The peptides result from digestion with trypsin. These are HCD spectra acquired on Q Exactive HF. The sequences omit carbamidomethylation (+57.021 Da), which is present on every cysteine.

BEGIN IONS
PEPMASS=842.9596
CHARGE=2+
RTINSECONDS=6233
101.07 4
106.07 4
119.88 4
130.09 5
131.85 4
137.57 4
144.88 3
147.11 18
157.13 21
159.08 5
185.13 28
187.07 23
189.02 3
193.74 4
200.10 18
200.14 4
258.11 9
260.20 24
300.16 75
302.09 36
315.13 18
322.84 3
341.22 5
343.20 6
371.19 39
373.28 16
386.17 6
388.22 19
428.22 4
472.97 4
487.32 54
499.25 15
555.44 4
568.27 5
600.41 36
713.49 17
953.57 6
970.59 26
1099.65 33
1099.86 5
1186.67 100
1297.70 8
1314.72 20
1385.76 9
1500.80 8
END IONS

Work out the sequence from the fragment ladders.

Precursor m/z = 842.9596, charge = 2+, neutral mass = 1683.905 Da.

Starting from water plus a proton (19.018), the y series reads from the C-terminus:
y1 147.11: +128.09 = K
y2 260.20: +113.09 = L/I
y3 373.28: +113.08 = L/I
y4 487.32: +114.04 = N
y5 600.41: +113.09 = L/I
y6 713.49: +113.08 = L/I
y8 970.59: +257.10 = tentatively A + W, or C(+57.02) + P, or E + Q, order unknown
y9 1099.65: +129.06 = E
y10 1186.67: +87.02 = S
y11 1314.72: +128.05 = Q
y12 1385.76: +71.04 = A
y13 1500.80: +115.04 = D
How far from the last y ion to MH+? 184.11 = tentatively A + L/I, order unknown

b series | from N-terminus | start H+ (1.007):
b2 185.13: +184.12 = tentatively A + L/I, order unknown
b3 300.16: +115.03 = D
b4 371.19: +71.03 = A
b5 499.25: +128.06 = Q

What the steps support is {184.12}DAQSE{257.10}LLNLLK; they leave the rest open. Read L as L or I.

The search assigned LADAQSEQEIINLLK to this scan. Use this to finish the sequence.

- LA: calculated 184.121, observed 184.12
- QE: calculated 257.101, observed 257.10
Total: 1683.904 Da calculated, 1683.905 Da from the precursor.

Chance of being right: 0.99
Marked peaks: 147.11 (y1) | 260.20 (y2) | 373.28 (y3) | 487.32 (y4) | 600.41 (y5) | 713.49 (y6) | 970.59 (y8) | 1099.65 (y9) | 1186.67 (y10) | 1314.72 (y11) | 1385.76 (y12) | 1500.80 (y13) | 185.13 (b2) | 300.16 (b3) | 371.19 (b4) | 499.25 (b5) | 130.09 (y1-NH3) | 953.57 (y8-NH3) | 1297.70 (y11-NH3) | 568.27 (b6-H2O) | 157.13 (a2) | 343.20 (a4) | 159.08 (AD-CO internal) | 187.07 (AD internal) | 200.10 (AQ internal) | 258.11 (EQ internal) | 315.13 (DAQ internal) | 341.22 (IIN internal) | 386.17 (ADAQ internal) | 101.07 (immonium Q)